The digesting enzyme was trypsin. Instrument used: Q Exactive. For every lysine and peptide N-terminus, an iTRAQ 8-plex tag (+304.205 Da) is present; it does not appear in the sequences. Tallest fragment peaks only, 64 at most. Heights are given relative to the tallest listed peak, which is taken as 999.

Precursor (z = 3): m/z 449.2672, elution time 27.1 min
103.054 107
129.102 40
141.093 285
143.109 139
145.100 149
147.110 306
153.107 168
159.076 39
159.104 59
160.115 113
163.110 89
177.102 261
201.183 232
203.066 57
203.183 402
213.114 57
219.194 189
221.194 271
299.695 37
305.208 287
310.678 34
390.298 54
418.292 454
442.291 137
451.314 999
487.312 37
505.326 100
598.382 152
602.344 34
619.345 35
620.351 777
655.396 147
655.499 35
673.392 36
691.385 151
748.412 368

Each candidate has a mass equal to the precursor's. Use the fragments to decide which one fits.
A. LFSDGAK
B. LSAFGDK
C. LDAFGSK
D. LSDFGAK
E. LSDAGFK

E.

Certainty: near certain
Annotated peaks:
internal SD	203.066
y(2) 2+	299.695
whole tag	305.208
a(1)	390.298
b(1)	418.292
y(1)	451.314
b(2)-H2O	487.312
b(2)	505.326
y(2)	598.382
b(3)-H2O	602.344
b(3)	620.351
y(3)	655.396
prec 2+	673.392
b(4)	691.385
b(5)	748.412